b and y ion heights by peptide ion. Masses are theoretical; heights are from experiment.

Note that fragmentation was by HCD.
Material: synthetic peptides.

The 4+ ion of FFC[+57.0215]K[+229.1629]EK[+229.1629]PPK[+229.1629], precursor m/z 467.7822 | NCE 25
237.168 (2) [y2++]
285.694 (27) [y3++]
295.144 (13) [b2+]
376.276 (27) [y1+]
406.720 (6) [b4++]
433.583 (16) [b6+++]
455.175 (4) [b3+]
464.323 (14) [y4++]
465.933 (5) [b7+++]
471.241 (3) [b5++]
471.985 (23) [y6+++]
473.328 (29) [y2+]
498.284 (2) [b8+++]
525.328 (100) [y7+++]
528.845 (18) [y5++]
570.381 (69) [y3+]
574.351 (27) [y8+++]
649.870 (26) [b6++]
941.475 (1) [b5+]

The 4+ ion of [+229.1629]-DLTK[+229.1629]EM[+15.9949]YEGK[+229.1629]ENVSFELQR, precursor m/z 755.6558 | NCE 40
175.119 (100) [y1+]
303.178 (13) [y2+]
345.197 (80) [b1+]
390.206 (2) [y6++]
416.262 (39) [y3+]
458.281 (22) [b2+]
458.797 (18) [b4++]
523.318 (29) [b5++]
545.304 (8) [y4+]
559.329 (17) [b3+]
596.836 (4) [b6++]
678.368 (1) [b7++]
692.373 (8) [y5+]
714.717 (3) [b12+++]
739.912 (55) [y10++]
768.423 (11) [y11++]
776.750 (2) [b14+++]
779.405 (18) [y6+]
832.944 (2) [y12++]
878.473 (7) [y7+]
906.482 (3) [b17+++]
914.476 (5) [y13++]
992.516 (12) [y8+]
1121.559 (9) [y9+]

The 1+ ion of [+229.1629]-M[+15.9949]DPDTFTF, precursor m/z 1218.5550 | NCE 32
267.134 (5) [y2+]
377.206 (25) [b1+]
492.233 (100) [b2+]
589.285 (2) [b3+]
704.312 (48) [b4+]
727.330 (18) [y6+]
805.360 (18) [b5+]
952.428 (18) [b6+]
1053.476 (10) [b7+]

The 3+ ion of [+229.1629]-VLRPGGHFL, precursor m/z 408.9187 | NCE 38
132.102 (11) [y1+]
279.170 (15) [y2+]
299.716 (19) [b3++]
329.239 (35) [b1+]
376.753 (8) [b5++]
405.263 (100) [b6++]
416.229 (1) [y3+]
442.323 (17) [b2+]
473.793 (86) [b7++]
530.272 (1) [y5+]
547.327 (2) [b8++]
598.424 (3) [b3+]
627.325 (2) [y6+]
783.426 (1) [y7+]
809.519 (20) [b6+]

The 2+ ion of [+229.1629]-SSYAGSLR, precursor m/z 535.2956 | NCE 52
175.119 (100) [y1+]
288.203 (6) [y2+]
317.202 (19) [b1+]
375.235 (4) [y3+]
404.234 (34) [b2+]
432.257 (4) [y4+]
503.294 (6) [y5+]
567.298 (40) [b3+]
638.335 (18) [b4+]
666.357 (2) [y6+]
695.356 (22) [b5+]
753.389 (3) [y7+]
782.388 (2) [b6+]

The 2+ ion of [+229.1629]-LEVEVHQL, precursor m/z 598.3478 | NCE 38
132.102 (3) [y1+]
260.160 (8) [y2+]
343.254 (8) [b1+]
397.219 (12) [y3+]
468.771 (20) [b6++]
472.297 (19) [b2+]
496.288 (2) [y4+]
532.801 (10) [b7++]
571.365 (19) [b3+]
700.408 (100) [b4+]
799.476 (70) [b5+]
936.535 (6) [b6+]

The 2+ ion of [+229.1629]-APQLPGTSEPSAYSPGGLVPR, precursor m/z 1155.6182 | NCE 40
175.119 (16) [y1+]
272.172 (24) [y2+]
301.207 (100) [b1+]
371.240 (4) [y3+]
398.260 (15) [b2+]
484.324 (3) [y4+]
526.319 (85) [b3+]
541.346 (3) [y5+]
639.403 (32) [b4+]
695.420 (22) [y7+]
782.452 (10) [y8+]
894.525 (4) [b7+]
945.515 (12) [y9+]
1016.552 (5) [y10+]
1103.584 (5) [y11+]
1110.599 (8) [b9+]
1200.637 (58) [y12+]
1329.680 (5) [y13+]
1416.712 (9) [y14+]
1517.759 (3) [y15+]
1574.781 (7) [y16+]
1671.834 (44) [y17+]
1784.918 (5) [y18+]